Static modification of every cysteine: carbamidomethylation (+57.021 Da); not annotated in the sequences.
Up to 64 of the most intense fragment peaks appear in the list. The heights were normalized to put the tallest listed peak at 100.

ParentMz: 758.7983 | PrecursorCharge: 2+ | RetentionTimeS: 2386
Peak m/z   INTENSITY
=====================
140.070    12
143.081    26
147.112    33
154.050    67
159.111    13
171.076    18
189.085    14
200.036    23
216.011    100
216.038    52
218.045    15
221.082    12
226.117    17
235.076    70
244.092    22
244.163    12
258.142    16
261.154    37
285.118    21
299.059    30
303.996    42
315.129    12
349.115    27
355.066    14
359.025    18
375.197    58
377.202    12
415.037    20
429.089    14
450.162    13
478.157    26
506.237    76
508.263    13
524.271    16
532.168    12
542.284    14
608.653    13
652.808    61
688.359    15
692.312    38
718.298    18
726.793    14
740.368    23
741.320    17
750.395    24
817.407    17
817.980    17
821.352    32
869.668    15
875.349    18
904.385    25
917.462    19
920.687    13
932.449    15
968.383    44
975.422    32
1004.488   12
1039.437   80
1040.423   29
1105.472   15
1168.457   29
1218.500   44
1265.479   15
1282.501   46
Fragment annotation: 147.11 -> y1 +K, 261.15 -> y2 +N, 375.20 -> y3 +N, 506.24 -> y4 +M, 692.31 -> y5 +W, 821.35 -> y6 +E, 968.38 -> y7 +M[+15.9949], 1039.44 -> y8 +A, 1168.46 -> y9 +E, 1282.50 -> y10 +N, 235.08 -> b2 +SM[+15.9949], 349.12 -> b3 +N, 478.16 -> b4 +E, 1265.48 -> y10-17, 171.08 -> b2-64, 285.12 -> b3-64, 532.17 -> b5-17, 450.16 -> a4, 726.79 -> precursor-64(2+), 315.13 -> NEA internal
Top candidate: SM[+15.9949]NEAM[+15.9949]EWMNNK
Match confidence: near certain
PTMs: oxidation on M2 and oxidation on M6; Calculated monoisotopic mass: 1515.5792 Da; Share of listed intensity explained: 40%; Bond coverage: 10 of 11; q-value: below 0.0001; From protein: Heat shock 70 kDa protein 4 (HSPA4, E1BBY7); Residues whose order the peaks leave open: S1-M2

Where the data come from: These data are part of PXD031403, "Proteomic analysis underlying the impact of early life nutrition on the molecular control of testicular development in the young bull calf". Taxonomy: Bos taurus. The protease used was trypsin. The peptide ions were fragmented by HCD; the mass spectrometer was Q Exactive.